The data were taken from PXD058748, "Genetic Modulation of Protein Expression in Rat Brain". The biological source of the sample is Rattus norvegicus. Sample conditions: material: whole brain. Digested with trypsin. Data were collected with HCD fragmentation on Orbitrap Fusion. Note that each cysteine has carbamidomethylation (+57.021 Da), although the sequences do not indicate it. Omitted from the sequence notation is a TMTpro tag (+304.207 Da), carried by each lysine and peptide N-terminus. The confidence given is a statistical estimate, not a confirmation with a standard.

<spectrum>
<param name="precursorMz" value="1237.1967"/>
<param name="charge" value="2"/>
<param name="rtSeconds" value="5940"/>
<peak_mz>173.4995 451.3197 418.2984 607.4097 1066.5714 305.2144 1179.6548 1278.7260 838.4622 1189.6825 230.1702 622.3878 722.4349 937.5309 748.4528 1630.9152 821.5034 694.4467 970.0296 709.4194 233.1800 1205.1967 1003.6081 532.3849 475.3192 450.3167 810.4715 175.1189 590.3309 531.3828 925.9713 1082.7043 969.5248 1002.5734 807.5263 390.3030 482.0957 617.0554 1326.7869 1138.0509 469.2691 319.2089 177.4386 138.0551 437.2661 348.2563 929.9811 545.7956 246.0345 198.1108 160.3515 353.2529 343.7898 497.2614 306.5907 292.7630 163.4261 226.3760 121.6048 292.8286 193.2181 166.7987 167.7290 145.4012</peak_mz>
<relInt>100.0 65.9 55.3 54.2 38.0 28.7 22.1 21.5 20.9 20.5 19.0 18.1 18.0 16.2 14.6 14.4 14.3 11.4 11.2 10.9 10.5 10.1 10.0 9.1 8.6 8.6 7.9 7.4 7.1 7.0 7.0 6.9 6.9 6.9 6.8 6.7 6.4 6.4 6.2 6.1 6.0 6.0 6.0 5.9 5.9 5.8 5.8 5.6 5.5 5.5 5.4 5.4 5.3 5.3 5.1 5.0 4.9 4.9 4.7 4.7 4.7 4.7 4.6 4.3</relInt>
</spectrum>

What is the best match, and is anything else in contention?
LGFSEVELVQM(ox)VVDGVK (99%)

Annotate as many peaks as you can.
451.3197 is y1, 418.2984 is b1, 607.4097 is y3, 1066.5714 is b7, 305.2144 is cleaved tag, 1179.6548 is b8, 1278.7260 is b9, 838.4622 is b5, 622.3878 is b3, 722.4349 is y4, 937.5309 is b6, 821.5034 is y5, 709.4194 is b4, 1205.1967 is precursor-CH4SO 2+, 1003.6081 is y7-CH4SO, 475.3192 is b2, 810.4715 is a5, 390.3030 is a1

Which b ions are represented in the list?
b1, b2, b3, b4, b5, b6, b7, b8 and b9.